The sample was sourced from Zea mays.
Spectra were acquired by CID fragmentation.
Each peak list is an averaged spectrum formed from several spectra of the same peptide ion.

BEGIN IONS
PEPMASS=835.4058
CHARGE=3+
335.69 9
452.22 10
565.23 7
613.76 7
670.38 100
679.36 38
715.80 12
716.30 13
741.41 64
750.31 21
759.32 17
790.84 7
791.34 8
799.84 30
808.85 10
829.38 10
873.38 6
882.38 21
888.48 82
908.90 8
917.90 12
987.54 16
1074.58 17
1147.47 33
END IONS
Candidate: YDAVAHC[+57.0215]ATGTPWSVFAPVLADR [high]
Calculated mass: 2503.1954 Da
Peak identities:
670.38: y6
335.69: y6++
741.41: y7
888.48: y8
987.54: y9
1074.58: y10
679.36: y12++
1147.47: b11
715.80: b13++
759.32: b14++
808.85: b15++
882.38: b16++
917.90: b17++
565.23: b11-H2O++
613.76: b12-H2O++
750.31: b14-H2O++
799.84: b15-H2O++
873.38: b16-H2O++
908.90: b17-H2O++
829.38: precursor-H2O+++
716.30: b13++ isotope